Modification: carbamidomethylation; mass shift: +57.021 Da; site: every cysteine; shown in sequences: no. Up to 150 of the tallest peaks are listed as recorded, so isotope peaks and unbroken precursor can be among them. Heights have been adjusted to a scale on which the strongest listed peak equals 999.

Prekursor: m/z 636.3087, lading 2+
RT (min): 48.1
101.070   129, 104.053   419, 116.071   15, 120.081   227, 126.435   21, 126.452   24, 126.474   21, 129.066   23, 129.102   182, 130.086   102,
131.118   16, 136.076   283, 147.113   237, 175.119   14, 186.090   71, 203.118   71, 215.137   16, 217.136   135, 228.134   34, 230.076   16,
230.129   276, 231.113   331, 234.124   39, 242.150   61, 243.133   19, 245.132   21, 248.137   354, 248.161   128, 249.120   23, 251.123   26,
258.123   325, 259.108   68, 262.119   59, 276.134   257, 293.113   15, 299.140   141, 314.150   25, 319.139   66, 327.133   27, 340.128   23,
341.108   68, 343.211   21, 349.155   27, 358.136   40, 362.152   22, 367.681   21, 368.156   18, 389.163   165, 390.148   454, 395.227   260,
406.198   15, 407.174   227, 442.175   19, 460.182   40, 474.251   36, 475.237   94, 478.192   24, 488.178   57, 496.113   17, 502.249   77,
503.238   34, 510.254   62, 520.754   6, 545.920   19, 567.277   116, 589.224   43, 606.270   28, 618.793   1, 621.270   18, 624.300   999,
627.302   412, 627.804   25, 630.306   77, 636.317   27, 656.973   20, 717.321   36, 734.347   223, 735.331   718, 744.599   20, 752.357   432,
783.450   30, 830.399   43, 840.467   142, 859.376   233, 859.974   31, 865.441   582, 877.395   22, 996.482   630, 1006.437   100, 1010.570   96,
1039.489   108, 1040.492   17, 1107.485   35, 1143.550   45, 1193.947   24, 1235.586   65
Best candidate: QFMIQGGDFTK (secure, 99%)
PTMs: none | Formula: C57H86N14O17S | Calculated monoisotopic mass: 1270.6016 Da | Mass error: +1.0 ppm | Explained intensity: 75% | Cleavages seen: 10 of 10 | Measured neutral mass: 1270.603 Da | Residues the ladder does not order: none
Fragment ions: 101.07 = a1, 104.05 = imm. M, 120.08 = imm. F, 129.10 = y1-H2O, 130.09 = y1-NH3, 147.11 = y1, 217.14 = MI-CO internal, 230.08 = GGD internal, 242.15 = IQ internal, 245.13 = MI internal, 248.14 = a2, 248.16 = y2, 258.12 = b2-H2O, 259.11 = b2-NH3, 276.13 = b2, 358.14 = QGGD internal, 367.68 = y7-H2O(2+), 389.16 = b3-H2O, 390.15 = b3-NH3, 395.23 = y3, 407.17 = b3, 502.25 = b4-H2O, 510.25 = y4, 567.28 = y5, 624.30 = y6, 627.30 = prec-H2O(2+), 627.80 = prec-H2O(2+) M+1, 630.31 = b5-H2O, 734.35 = y7-H2O, 735.33 = y7-NH3, 752.36 = y7, 859.38 = b8-H2O, 865.44 = y8, 877.40 = b8, 996.48 = y9, 1006.44 = b9-H2O, 1107.49 = b10-H2O, 1143.55 = y10

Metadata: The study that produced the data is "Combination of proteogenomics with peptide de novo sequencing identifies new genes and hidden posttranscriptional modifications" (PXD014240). This sample is of Sordaria macrospora origin. Conditions of this sample: strain: R19027 (wild type); genotype: wild type; genome: PRJNA391581; material: mycelium; time: 7 days; medium: BMM liquid medium; method: trypsin digestion, pH 8. The digestion used trypsin.